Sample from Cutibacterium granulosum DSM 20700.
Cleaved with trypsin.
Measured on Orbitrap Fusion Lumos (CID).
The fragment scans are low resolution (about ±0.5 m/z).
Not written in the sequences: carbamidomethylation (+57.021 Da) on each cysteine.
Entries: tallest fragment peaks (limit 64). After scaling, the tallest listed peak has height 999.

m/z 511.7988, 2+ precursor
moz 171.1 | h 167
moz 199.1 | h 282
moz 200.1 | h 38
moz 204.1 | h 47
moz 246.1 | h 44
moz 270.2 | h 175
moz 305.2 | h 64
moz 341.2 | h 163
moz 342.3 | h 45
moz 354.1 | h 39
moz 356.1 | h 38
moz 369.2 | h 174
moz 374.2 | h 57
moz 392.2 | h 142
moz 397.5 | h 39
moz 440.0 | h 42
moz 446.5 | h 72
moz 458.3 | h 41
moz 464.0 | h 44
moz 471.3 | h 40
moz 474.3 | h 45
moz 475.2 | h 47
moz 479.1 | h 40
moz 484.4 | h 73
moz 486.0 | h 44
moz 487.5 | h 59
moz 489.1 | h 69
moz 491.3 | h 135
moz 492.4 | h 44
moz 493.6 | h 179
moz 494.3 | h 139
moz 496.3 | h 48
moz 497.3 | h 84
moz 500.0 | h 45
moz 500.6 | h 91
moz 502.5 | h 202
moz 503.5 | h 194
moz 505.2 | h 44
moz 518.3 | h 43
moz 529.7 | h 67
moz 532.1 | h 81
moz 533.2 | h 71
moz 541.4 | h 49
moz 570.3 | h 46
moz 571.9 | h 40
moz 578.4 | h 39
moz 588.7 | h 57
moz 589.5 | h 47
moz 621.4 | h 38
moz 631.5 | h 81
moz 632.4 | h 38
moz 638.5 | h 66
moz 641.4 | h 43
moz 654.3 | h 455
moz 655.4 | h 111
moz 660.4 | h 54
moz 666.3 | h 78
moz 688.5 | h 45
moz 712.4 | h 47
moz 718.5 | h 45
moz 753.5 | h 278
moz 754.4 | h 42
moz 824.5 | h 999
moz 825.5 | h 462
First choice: VVAVYVSTGK
Confidence: 99%
Modifications: none
Monoisotopic mass: 1021.5808 Da
Precursor error: +2.2 ppm
Taxon: Cutibacterium granulosum
Measured neutral mass: 1021.583 Da
Residues the ladder does not order: G9-K10
Peaks accounted for: 824.5 [y8], 825.5 [y8 13C], 654.3 [y6], 199.1 [b2], 753.5 [y7], 270.2 [b3], 369.2 [b4], 171.1 [a2], 341.2 [a4], 392.2 [y4], 491.3 [y5], 655.4 [y6 13C], 631.5 [b6], 305.2 [y3], 374.2 [y4-H2O], 204.1 [y2], 474.3 [y5-NH3], 718.5 [b7], 492.4 [y5 13C], 754.4 [y7 13C], 632.4 [b6 13C]